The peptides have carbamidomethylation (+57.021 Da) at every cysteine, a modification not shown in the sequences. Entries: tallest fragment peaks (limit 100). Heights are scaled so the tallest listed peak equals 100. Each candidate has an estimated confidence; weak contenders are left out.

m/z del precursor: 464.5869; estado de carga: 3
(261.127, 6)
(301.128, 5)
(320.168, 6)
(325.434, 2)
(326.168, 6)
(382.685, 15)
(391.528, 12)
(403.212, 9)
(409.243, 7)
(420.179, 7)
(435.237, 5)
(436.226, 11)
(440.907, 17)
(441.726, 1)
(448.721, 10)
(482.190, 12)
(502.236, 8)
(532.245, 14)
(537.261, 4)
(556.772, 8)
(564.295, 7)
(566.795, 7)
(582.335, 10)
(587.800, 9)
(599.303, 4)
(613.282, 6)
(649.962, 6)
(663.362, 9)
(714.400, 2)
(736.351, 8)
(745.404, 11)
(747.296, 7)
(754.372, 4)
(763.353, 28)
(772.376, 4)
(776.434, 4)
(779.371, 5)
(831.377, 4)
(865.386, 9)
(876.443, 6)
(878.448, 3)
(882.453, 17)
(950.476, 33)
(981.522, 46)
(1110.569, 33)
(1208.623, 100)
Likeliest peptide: ALPEVHYHLGQK
Estimated confidence: good
Monoisotopic mass: 1390.7357 Da
Explained intensity: 34%
Cleavages seen: 7 of 11
Protein's organism: Homo sapiens
Residues the ladder does not order: H8-K12
Annotation:
  582.335 y5
  745.404 y6
  882.453 y7
  441.726 y7^2
  981.522 y8
  1110.569 y9
  403.212 y10^3
  440.907 y11^3
  326.168 int. PEV
  436.226 int. HLGQ
  763.353 int. PEVHYH

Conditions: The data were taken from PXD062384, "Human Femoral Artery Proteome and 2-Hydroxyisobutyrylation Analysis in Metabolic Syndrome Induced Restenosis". This sample is of Homo sapiens origin. The proteins were cleaved with trypsin. The instrument was timsTOF Pro. Note that fragments of known charge are reported as if singly charged.